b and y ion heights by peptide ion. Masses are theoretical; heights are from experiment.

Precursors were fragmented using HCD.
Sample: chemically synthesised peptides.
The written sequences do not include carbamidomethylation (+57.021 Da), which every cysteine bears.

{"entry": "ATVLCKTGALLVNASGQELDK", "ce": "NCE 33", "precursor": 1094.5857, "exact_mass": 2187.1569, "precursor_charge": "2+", "mz_values": [147.113,173.092,262.140,272.160,375.224,385.245,504.266,632.325,689.346,774.418,776.378,847.416,902.467,902.476,961.458,1060.527,1128.645,1173.611,1286.695,1414.754,1515.801,1643.896], "intensity_values": [21,17,39,46,30,55,29,16,50,32,68,56,21,21,100,48,22,42,36,58,69,28], "assignment": ["y1","b2","y2","b3","y3","b4","y4","y5","y6","b7","y7","y8","y17++","b9","y9","y10","b11","y11","y12","y14","y15","y16"]}

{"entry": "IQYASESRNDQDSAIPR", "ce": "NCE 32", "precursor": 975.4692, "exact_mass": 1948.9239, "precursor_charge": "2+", "mz_values": [175.119,242.150,272.172,543.325,629.810,786.410,854.898,1015.480,1164.528,1258.613,1407.614,1565.683,1678.767], "intensity_values": [12,25,37,100,26,39,6,6,34,5,64,6,18], "assignment": ["y1","b2","y2","y5","y11++","y7","y15++","y9","b10","y11","b12","b14","b15"]}

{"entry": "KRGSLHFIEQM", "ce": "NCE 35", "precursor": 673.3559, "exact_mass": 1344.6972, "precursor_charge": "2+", "mz_values": [150.058,278.117,285.203,340.204,407.159,413.738,429.257,470.280,534.801,542.341,598.830,609.308,679.400,804.371,826.468,939.552,1068.595], "intensity_values": [15,13,2,46,4,100,3,33,35,7,19,3,25,2,16,10,11], "assignment": ["y1","y2","b2","b6++","y3","b7++","b4","b8++","b9++","b5","b10++","y10++","b6","y6","b7","b8","b9"]}

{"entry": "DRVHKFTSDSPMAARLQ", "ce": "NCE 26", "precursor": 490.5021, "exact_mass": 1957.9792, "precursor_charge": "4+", "mz_values": [147.076,260.160,279.672,371.204,391.860,393.718,416.262,424.211,484.582,487.299,508.263,543.770,558.336,567.283,587.286,604.977,615.325,635.812,689.376,701.333,786.429], "intensity_values": [16,3,3,3,3,17,3,20,7,21,4,7,66,3,100,4,3,3,19,14,3], "assignment": ["y1","y2","y5++","b3","b10+++","y7++","y3","b11+++","y13+++","y4","b4","b9++","y5","b15+++","b10++","b16+++","y16+++","b11++","y6","b12++","y7"]}